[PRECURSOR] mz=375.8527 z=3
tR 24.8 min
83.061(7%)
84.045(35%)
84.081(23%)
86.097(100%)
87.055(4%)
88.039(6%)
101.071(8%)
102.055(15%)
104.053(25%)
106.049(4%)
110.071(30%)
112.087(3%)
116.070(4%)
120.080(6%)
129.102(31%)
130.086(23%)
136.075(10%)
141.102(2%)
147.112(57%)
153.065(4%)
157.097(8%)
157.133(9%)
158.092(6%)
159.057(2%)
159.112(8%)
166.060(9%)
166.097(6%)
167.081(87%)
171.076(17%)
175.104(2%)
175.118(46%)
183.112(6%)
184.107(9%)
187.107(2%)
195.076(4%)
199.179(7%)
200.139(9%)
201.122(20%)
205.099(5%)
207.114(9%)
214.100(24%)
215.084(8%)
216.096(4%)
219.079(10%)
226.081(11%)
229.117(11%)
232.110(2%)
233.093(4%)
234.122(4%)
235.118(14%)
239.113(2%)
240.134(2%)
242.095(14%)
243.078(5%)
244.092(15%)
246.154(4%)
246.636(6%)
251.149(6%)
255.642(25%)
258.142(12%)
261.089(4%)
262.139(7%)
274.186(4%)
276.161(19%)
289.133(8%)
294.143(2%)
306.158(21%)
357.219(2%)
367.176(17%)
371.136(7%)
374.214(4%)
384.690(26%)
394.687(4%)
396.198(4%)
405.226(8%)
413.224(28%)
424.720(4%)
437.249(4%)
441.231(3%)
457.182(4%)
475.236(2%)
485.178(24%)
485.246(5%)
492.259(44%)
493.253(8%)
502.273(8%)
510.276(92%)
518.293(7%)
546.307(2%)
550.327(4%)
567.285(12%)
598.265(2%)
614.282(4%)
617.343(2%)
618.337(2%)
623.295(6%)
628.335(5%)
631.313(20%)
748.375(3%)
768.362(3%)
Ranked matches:
  QMENIPHTR	0.85
Modifications: none | Calculated mass: 1124.5397 Da | Explained intensity: 39% | Cleavages seen: 3 of 8 | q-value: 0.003 | Protein match: Uncharacterized protein (MEDL_59737, A0A8S3UZH9)
Interpreted peaks:
m/z 84.045: Imm-E-H2O
m/z 86.097: Imm-L/I
m/z 87.055: Imm-N
m/z 101.071: a1
m/z 102.055: Imm-E
m/z 104.053: Imm-M
m/z 110.071: Imm-H
m/z 112.087: Imm-R-NH3
m/z 158.092: y1-NH3
m/z 175.118: y1
m/z 207.114: y3(2+)
m/z 232.110: a2
m/z 242.095: b2-H2O
m/z 243.078: b2-NH3
m/z 246.636: y4-H2O(2+)
m/z 255.642: y4(2+)
m/z 371.136: b3-H2O
m/z 396.198: y3-NH3
m/z 413.224: y3
m/z 424.720: y7-H2O(2+)
m/z 485.178: b4-H2O
m/z 493.253: y4-NH3
m/z 510.276: y4
m/z 598.265: b5-H2O

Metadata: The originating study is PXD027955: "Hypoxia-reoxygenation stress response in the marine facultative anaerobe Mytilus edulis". The sample derives from Mytilus edulis. Peptides were produced with trypsin as the protease. What were the spectra measured on? Q Exactive.